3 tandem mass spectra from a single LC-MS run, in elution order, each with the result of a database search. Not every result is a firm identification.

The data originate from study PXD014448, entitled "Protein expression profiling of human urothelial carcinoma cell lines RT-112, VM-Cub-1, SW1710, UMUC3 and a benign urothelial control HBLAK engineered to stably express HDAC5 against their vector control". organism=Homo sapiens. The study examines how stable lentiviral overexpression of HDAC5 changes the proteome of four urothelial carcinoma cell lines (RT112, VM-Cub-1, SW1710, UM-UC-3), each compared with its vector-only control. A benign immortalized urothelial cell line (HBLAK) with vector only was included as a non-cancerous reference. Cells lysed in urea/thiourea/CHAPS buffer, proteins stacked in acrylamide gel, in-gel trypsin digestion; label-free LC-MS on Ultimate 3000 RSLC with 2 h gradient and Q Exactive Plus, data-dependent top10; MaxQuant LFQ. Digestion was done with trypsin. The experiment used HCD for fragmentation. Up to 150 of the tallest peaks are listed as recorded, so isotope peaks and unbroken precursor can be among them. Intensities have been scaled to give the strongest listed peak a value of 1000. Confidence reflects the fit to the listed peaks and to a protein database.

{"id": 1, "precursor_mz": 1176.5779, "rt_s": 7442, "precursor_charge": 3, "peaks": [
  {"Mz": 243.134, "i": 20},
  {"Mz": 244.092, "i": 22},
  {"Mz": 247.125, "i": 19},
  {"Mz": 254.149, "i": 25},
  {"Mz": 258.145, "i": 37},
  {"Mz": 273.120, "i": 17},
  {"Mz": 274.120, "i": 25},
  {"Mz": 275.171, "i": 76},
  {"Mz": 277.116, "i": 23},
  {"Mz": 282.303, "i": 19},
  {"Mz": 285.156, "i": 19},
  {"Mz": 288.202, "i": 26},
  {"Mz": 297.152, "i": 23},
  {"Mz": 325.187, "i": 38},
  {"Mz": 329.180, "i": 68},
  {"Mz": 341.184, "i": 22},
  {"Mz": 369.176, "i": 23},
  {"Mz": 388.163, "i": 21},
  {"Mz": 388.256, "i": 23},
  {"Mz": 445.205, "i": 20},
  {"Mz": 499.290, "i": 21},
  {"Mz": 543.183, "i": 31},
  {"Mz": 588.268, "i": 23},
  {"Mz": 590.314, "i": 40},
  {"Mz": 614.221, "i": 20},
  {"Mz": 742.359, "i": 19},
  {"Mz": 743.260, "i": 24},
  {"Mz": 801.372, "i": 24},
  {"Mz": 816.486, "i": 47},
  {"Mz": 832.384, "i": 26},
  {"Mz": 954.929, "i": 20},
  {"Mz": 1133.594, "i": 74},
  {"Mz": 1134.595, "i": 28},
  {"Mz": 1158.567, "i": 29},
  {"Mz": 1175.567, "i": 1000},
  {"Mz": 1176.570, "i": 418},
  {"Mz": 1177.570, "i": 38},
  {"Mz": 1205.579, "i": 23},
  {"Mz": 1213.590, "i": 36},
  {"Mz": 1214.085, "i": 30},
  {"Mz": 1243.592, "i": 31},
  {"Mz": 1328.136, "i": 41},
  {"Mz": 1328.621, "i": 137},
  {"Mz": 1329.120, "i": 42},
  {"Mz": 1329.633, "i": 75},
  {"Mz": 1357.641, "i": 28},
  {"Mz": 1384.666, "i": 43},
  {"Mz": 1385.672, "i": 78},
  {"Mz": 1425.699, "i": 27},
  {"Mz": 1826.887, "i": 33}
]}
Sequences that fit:
1) GITNLC(cam)VIGGDGSLTGADTFRSEWSDLLSDLQK isolated at M+2 - 0.85
PTMs: carbamidomethylation on C6
Explained intensity: 19%
From protein: ATP-dependent 6-phosphofructokinase, muscle type (PFKM, P08237)
Position in protein: 109-141
Order not fixed by the main ion series: G1-L5, C6-V7, G9-D11, G12-D26, S29-D30, Q32-K33
Peaks accounted for: 275.171 is y2 | 329.180 is internal-ITN | 816.486 is y7 | 1384.666 is y26++ | 1328.136 is y25++ | 590.314 is y5 | 258.145 is y2-NH3 | 1213.590 is y22++ | 1214.085 is y22++ isotope | 1425.699 is y27-NH3++ | 254.149 is b3-H2O | 388.256 is y3 | 369.176 is b4-NH3 | 244.092 is internal-GAD | 499.290 is b5 | 388.163 is internal-NLC(cam)

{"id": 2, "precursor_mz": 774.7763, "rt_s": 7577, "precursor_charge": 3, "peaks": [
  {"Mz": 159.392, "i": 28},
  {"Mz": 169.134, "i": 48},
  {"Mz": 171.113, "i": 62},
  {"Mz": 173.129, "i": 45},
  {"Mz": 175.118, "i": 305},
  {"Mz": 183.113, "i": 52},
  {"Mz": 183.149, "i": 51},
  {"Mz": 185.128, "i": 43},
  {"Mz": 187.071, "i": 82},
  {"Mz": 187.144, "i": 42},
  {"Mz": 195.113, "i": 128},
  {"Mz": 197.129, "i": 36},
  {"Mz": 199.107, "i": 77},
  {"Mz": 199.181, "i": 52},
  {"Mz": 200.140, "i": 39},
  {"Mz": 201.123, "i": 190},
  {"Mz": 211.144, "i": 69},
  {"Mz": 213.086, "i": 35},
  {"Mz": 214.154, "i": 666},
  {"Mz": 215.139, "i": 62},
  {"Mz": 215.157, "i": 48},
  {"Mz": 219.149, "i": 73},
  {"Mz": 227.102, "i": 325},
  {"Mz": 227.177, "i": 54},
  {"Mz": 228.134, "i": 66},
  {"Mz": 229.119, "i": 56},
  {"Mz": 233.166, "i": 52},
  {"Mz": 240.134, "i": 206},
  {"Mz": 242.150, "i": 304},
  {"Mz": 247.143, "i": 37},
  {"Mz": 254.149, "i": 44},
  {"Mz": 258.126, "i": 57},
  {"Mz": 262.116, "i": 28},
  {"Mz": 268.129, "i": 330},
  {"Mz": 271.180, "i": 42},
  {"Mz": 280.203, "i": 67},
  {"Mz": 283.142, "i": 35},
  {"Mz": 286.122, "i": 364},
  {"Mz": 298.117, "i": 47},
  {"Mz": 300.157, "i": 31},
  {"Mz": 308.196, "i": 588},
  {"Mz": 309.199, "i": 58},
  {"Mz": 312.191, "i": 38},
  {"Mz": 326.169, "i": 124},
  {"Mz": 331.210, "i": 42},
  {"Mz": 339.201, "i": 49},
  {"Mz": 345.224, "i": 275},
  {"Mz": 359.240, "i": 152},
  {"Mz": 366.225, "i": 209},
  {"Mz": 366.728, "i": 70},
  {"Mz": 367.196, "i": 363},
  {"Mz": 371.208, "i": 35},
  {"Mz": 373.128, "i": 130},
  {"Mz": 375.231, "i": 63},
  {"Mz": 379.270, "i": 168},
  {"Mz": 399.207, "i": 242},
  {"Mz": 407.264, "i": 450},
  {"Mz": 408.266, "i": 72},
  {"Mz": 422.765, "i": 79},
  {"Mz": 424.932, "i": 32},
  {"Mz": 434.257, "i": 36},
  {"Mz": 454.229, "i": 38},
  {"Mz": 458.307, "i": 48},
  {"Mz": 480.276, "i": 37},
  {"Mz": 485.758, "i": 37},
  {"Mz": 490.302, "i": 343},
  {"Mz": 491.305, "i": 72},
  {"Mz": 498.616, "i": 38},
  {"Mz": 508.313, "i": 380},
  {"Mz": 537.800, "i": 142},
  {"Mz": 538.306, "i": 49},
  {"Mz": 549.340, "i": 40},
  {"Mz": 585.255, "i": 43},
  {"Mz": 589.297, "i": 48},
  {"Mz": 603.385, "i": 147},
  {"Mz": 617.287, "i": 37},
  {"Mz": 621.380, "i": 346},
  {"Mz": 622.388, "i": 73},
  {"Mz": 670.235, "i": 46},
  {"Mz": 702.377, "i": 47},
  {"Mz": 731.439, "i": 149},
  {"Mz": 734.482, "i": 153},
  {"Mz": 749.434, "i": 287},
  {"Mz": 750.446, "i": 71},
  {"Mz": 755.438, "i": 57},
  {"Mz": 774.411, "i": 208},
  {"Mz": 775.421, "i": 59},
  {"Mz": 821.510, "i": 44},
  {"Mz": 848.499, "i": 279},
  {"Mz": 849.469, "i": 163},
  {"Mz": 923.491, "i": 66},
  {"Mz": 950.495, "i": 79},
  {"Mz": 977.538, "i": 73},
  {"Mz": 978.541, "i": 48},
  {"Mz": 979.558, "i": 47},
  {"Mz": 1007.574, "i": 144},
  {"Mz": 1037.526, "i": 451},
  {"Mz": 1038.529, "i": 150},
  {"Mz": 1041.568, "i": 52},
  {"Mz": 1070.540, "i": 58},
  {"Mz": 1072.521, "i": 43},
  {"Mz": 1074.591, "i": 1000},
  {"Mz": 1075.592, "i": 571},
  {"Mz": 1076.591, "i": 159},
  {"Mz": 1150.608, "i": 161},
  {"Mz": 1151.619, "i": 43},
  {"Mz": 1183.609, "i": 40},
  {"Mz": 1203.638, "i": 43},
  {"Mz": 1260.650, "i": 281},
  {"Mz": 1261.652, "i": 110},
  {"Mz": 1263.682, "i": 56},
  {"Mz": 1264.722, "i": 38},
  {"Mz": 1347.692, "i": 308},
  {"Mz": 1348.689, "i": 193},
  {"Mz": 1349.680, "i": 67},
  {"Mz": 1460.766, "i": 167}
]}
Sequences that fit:
1) (cam)-LAPPLVTLLSGEPEVQYVALR - 0.90
PTMs: carbamidomethylation on the N-terminus
Explained intensity: 50%
From protein: AP-2 complex subunit beta (AP2B1, P63010)
Position in protein: 284-304
Order not fixed by the main ion series: P4-L5, V6-L8, A19-L20
Peaks accounted for: 1074.591 is y9 | 214.154 is a2 | 308.196 is internal-PPL | 1075.592 is y9 isotope | 407.264 is internal-PPLV | 508.313 is internal-PPLVT | 621.380 is y5 | 1347.692 is y12 | 175.118 is y1 | 242.150 is b2 | 749.434 is y6 | 1260.650 is y11 | 848.499 is y7 | 1348.689 is y12 isotope | 1460.766 is y13 | 1076.591 is y9 2nd isotope | 359.240 is y3 | 731.439 is b7-H2O | 537.800 is y9++ | 326.169 is internal-PEV | 1261.652 is y11 isotope | 622.388 is y5 isotope | 977.538 is y8 | 408.266 is internal-PPLV isotope | 171.113 is b1 | 309.199 is internal-PPL isotope | 538.306 is y9++ isotope | 339.201 is b3 | 215.157 is a2 isotope | 458.307 is y4 | 978.541 is y8 isotope | 1203.638 is y10 | 271.180 is y2-NH3 | 549.340 is b5 | 454.229 is internal-PEVQ | 480.276 is y8-H2O++

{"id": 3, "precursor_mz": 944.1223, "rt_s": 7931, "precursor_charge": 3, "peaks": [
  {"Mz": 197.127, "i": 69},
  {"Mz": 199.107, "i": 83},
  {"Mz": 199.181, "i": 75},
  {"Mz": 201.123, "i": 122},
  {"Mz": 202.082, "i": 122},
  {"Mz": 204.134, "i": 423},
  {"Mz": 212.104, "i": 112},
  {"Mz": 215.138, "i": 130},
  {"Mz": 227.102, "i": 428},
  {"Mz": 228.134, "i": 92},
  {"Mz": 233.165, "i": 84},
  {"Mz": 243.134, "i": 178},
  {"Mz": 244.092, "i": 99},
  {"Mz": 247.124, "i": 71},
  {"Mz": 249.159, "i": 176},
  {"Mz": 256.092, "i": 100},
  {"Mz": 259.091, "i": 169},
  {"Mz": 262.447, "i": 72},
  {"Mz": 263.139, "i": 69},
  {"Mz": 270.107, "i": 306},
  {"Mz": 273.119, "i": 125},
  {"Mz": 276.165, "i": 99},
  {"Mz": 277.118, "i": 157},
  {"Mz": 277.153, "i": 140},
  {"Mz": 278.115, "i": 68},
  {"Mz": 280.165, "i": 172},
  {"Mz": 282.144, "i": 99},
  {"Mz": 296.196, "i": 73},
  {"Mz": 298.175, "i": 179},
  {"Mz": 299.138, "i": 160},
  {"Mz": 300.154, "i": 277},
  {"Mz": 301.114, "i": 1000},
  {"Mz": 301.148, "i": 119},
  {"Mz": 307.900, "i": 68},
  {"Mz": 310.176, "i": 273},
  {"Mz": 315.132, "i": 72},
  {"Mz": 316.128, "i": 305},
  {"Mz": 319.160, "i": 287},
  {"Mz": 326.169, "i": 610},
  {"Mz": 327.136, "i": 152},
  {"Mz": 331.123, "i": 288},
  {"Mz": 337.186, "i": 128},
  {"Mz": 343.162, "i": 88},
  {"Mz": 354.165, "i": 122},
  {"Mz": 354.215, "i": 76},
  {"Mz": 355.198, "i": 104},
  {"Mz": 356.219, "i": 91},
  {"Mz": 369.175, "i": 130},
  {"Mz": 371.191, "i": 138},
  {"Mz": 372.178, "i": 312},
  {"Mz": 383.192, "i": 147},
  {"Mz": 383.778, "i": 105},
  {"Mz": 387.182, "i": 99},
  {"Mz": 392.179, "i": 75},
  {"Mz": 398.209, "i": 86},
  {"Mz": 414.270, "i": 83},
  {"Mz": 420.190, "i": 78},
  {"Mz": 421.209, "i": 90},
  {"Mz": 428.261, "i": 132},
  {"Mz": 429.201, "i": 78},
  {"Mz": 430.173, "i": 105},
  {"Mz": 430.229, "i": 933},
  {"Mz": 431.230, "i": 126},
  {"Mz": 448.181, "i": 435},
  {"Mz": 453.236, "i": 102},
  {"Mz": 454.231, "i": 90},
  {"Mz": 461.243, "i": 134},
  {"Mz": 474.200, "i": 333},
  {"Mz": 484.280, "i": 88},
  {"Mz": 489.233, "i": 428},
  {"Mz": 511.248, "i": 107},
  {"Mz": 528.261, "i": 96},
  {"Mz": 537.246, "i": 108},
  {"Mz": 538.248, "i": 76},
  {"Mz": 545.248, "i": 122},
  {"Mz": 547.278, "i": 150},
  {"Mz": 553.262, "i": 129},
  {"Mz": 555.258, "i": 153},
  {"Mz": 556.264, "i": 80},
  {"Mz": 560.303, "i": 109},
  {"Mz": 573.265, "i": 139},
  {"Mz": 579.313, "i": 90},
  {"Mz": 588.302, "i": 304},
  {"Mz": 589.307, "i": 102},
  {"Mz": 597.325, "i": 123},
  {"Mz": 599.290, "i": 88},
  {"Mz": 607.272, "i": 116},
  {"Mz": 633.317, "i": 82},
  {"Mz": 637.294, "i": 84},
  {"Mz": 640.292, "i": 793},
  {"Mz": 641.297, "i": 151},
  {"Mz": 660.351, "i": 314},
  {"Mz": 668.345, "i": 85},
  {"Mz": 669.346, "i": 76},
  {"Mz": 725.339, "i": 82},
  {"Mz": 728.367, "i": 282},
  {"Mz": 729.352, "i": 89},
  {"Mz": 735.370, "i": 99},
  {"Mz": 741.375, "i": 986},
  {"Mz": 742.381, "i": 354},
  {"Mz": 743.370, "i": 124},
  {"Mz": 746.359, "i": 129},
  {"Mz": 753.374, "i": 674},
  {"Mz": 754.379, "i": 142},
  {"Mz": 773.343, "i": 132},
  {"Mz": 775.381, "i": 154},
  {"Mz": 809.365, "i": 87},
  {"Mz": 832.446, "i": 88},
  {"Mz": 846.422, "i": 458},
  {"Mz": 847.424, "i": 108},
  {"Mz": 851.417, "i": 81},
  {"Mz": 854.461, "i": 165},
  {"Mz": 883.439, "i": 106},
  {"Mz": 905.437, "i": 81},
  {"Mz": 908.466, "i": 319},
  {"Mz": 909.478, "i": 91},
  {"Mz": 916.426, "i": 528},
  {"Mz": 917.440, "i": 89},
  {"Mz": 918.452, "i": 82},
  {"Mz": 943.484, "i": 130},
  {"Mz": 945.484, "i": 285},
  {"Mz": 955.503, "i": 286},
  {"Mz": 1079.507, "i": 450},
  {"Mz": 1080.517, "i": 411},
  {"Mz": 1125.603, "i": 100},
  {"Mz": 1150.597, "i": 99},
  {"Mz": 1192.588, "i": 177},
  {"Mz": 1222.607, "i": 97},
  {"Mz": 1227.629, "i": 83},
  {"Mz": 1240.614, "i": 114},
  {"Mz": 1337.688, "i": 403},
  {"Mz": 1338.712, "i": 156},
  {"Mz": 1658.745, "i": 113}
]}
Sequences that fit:
1) (cam)-DQFPEVYVPTVFENYVADIEVDGK - 0.40
Peaks accounted for: 301.114 is b2 | 846.422 is y8 | 448.181 is b3 | 204.134 is y2 | 660.351 is y6 | 319.160 is y3 | 775.381 is y7 | 547.278 is y5 | 773.343 is b6 | 273.119 is a2 | 301.148 is y3-H2O | 847.424 is y8 isotope | 430.173 is b3-H2O | 1222.607 is y11 | 420.190 is a3